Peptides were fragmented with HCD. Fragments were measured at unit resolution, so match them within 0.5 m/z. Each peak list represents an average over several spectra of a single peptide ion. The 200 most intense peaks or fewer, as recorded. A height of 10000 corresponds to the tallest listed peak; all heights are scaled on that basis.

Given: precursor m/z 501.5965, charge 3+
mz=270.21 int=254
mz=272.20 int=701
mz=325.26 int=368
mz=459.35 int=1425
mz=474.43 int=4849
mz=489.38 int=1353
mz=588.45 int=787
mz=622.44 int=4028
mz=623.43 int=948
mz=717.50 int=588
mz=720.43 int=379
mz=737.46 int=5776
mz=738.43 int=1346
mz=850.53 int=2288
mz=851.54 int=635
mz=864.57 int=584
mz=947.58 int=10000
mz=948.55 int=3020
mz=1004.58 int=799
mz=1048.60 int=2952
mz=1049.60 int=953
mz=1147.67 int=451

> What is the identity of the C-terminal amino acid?
R, that is, arginine.

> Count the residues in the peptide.
It contains 14 residues.

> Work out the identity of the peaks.
459.35 y3 | 474.43 y7++ | 622.44 y4 | 623.43 y4 isotope | 720.43 y5-NH3 | 737.46 y5 | 738.43 y5 isotope | 850.53 y6 | 851.54 y6 isotope | 947.58 y7 | 948.55 y7 isotope | 1048.60 y8 | 1049.60 y8 isotope | 1147.67 y9

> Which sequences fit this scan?
AAAAAVTPIDYFHR - 99%

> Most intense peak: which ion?
That peak, m/z 947.58, is y7: the last 7 residues (PIDYFHR), charge 1+.

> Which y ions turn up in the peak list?
y3, y4, y5, y6, y7, y8 and y9.